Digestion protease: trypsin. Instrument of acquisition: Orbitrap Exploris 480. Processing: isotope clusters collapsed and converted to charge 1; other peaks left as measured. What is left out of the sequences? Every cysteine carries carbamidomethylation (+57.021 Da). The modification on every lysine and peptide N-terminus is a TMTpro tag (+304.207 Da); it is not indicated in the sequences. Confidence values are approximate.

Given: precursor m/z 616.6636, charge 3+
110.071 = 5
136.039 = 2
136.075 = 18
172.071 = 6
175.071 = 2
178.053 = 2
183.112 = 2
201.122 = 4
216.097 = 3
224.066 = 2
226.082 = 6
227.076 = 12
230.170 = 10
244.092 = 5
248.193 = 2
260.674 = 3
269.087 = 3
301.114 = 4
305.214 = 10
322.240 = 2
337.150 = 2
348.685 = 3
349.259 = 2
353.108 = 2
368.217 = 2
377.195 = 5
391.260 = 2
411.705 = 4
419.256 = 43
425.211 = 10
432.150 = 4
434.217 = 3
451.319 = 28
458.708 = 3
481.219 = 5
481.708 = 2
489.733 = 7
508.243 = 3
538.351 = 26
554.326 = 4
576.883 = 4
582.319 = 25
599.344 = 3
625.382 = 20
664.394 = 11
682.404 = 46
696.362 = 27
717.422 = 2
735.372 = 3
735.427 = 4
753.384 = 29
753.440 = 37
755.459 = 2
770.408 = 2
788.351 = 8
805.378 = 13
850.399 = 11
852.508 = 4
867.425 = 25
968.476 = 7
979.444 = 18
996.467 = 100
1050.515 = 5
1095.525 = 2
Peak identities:
ion	m/z
y1 +K	451.319
y2 +S	538.351
y3 +S	625.382
y4 +G	682.404
y5 +A	753.440
y6 +V	852.508
b1 +N	419.256
b2 +Y	582.319
b3 +N	696.362
b4 +G	753.384
b5 +N	867.425
b6 +E	996.467
y2-H2O++	260.674
y4-H2O	664.394
y5-H2O	735.427
y5-H2O++	368.217
b4-H2O	735.372
b5-NH3	850.399
b6-NH3	979.444
a1	391.260
a2	554.326
a6	968.476
NG internal	172.071
SS internal	175.071
AGS internal	216.097
NE-H2O internal	226.082
NE internal	244.092
GNE internal	301.114
imm Y	136.075
cleaved tag	305.214
ID: NYNGNEVAGSSK
P(correct): 99%
Next best: none close
Modifications: only the fixed ones
Molecular formula: C66[13C]14H128N18[15N]4O27
Calculated mass: 1846.9670 Da
Error: +1.0 ppm
Explained intensity: 79%
Bond coverage: 11 of 11
Observed mass: 1846.969 Da
Specificity: one end was not made by the enzyme
Order taken from the database: none